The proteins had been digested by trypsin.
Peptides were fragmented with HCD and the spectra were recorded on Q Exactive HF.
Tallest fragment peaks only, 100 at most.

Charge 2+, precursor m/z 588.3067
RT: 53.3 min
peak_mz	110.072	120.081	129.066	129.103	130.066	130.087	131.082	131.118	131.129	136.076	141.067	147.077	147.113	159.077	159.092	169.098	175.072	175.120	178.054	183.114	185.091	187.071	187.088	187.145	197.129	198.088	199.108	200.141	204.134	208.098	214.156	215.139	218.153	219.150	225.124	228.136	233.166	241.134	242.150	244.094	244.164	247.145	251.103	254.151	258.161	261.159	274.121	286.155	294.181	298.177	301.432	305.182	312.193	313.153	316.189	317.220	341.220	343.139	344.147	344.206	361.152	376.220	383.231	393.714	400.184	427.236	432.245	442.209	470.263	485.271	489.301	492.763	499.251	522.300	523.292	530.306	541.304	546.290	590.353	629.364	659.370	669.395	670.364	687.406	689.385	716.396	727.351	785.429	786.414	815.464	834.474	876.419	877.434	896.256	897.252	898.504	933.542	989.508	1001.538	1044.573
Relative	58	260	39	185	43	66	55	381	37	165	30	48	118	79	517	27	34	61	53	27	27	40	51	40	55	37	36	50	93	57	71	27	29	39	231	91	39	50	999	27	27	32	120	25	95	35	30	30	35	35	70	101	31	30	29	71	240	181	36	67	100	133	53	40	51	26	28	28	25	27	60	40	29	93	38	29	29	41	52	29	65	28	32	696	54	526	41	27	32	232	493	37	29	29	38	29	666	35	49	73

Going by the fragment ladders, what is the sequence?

With a charge of 2+, the precursor at m/z 588.3067 amounts to 1174.599 Da as a neutral molecule.

Starting from water plus a proton (19.018), the y series reads from the C-terminus:
y1 147.113: +128.095 = K
y2 204.134: +57.021 = G
y3 317.220: +113.086 = L/I
y4 432.245: +115.025 = D
y5 546.290: +114.045 = N
y6 659.370: +113.080 = L/I
y7 716.396: +57.026 = G
y8 815.464: +99.068 = V
y9 1001.538: +186.074 = W
The gap from the last y ion to the whole peptide (MH+) is 174.07, which corresponds to a mass that would fit S + S

b-ion series, N-terminus onward, starting at 1.007 (a proton):
b2 175.072: +174.065 = a mass that would fit S + S
b3 361.152: +186.080 = W

Reading, N- to C-terminus: [174.065]WVGLNDLGK (unresolved stretches are given as masses). Any L could be I.

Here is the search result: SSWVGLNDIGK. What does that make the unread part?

SS accounts for the 174.065 gap (calc. 174.064).
Its calculated mass is 1174.598 Da, and the precursor gives 1174.599.

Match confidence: 0.99
Labelled peaks:
m/z 716.396: y7
m/z 159.092: W immonium
m/z 815.464: y8
m/z 129.103: y1-H2O
m/z 343.139: b3-H2O
m/z 147.113: y1
m/z 361.152: b3
m/z 204.134: y2
m/z 317.220: y3
m/z 130.087: y1-NH3
m/z 659.370: y6
m/z 400.184: int(GLND)
m/z 1001.538: y9
m/z 147.077: a2
m/z 546.290: y5
m/z 492.763: y9-NH3++
m/z 175.072: b2
m/z 442.209: b4-H2O
m/z 432.245: y4
Likely interfering peptide: LQVFPTIASAK, 2+, precursor 587.85. Ions: b2 242.150, y3 305.182, b3 341.220, y4 376.220, y5 489.301, y6 590.353, y7 687.406, y8 834.474, y9 933.542